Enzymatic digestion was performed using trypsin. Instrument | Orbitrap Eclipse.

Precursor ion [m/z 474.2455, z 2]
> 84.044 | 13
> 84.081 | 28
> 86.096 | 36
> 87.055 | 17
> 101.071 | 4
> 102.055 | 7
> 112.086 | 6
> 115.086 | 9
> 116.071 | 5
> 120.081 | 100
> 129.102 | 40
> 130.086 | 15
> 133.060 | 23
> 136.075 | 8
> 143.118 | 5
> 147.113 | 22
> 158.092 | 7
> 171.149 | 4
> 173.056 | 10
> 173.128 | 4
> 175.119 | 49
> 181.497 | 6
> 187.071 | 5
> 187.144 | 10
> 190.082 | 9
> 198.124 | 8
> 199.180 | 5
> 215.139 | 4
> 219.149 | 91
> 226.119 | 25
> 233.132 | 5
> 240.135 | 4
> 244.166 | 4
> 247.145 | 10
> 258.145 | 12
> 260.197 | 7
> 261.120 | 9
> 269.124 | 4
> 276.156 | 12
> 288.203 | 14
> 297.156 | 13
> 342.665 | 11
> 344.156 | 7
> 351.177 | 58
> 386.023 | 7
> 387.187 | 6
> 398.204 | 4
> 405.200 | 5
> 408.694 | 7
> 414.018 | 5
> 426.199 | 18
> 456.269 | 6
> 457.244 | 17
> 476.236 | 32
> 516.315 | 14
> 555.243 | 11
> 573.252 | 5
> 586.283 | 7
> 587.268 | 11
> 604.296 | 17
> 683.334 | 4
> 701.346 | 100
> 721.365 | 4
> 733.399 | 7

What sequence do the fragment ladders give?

Neutral precursor mass: 946.476 Da, from m/z 474.2455 at charge 2+.

y-ion series, C-terminus onward, starting at 19.018 (water plus a proton):
y1 147.113: +128.095 = K
y2 276.156: +129.043 = E
y3 405.200: +129.044 = E
y4 476.236: +71.036 = A
y5 604.296: +128.060 = Q
y6 701.346: +97.050 = P
Delta mass, final y ion to intact peptide (MH+): 246.14 = a gap that may be F + V (this step gives no order)

That gives {246.14}PQAEEK; these steps do not settle the rest.

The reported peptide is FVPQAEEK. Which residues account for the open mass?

246.14 Da is FV, whose residues add up to 246.137.
Whole peptide: calculated 946.476 Da, measured 946.476.

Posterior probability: 0.99
Assignments: immonium E-H2O (84.044) | immonium K-NH3 (84.081) | immonium Q (101.071) | immonium E (102.055) | immonium F (120.081) | y1-H2O+ (129.102) | y1-NH3+ (130.086) | y1+ (147.113) | internal-PQ-CO (198.124) | a2+ (219.149) | internal-PQ (226.119) | b2+ (247.145) | y2-H2O+ (258.145) | y2+ (276.156) | internal-PQA (297.156) | y6-NH3++ (342.665) | y6++ (351.177) | y3-H2O+ (387.187) | y3+ (405.200) | internal-PQAE (426.199) | y4+ (476.236) | internal-PQAEE (555.243) | y5-H2O+ (586.283) | y5-NH3+ (587.268) | y5+ (604.296) | y6-H2O+ (683.334) | y6+ (701.346)